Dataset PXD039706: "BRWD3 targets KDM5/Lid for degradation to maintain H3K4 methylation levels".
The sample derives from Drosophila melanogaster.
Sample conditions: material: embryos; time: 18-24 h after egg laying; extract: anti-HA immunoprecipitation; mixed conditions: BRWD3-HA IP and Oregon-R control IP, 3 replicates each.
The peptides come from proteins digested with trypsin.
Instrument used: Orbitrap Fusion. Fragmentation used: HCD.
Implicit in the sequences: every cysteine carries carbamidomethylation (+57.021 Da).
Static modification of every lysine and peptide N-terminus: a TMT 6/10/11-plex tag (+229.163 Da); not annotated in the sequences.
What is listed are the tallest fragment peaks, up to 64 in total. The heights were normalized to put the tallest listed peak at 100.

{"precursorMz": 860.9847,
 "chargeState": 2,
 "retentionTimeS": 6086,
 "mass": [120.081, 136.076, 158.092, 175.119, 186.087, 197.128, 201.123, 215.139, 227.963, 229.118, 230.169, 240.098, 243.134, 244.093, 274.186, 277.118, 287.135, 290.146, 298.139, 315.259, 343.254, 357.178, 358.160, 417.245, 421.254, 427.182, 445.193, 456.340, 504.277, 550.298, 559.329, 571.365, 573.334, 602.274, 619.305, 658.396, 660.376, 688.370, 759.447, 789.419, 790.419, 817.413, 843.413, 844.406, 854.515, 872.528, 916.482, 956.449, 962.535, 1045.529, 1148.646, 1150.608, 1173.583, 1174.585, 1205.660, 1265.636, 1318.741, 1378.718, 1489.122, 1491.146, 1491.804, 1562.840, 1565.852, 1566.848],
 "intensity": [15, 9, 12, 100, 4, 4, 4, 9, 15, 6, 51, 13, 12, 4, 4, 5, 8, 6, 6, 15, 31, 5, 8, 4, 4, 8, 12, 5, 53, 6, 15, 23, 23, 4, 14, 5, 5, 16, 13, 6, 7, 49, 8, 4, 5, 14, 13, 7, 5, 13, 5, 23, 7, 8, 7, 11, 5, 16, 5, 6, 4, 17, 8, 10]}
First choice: ILDSTLFEGLIDR (confident)
PTMs: only the fixed ones; Molecular formula: C75[13C]4H130N17[15N]O24; Monoisotopic mass: 1719.9610 Da; Mass error: -3.6 ppm; Share of listed intensity explained: 51%; From protein: Muscle-specific protein 300 kDa (Msp300, M9MRD1); Protein positions: 3691-3703; Organism: Drosophila melanogaster; Order taken from the database: F7-E8
Fragment ions:
175.119  y1
290.146  y2
573.334  y5
962.535  y8
1150.608  y10
1265.636  y11
1378.718  y12
343.254  b1
456.340  b2
571.365  b3
658.396  b4
759.447  b5
872.528  b6
1148.646  b8
1205.660  b9
1318.741  b10
158.092  y1-NH3
854.515  b6-H2O
315.259  a1
197.128  int(TL-H2O)
201.123  int(LD-CO)
215.139  int(TL)
229.118  int(LD)
277.118  int(FE)
120.081  imm. F
230.169  whole tag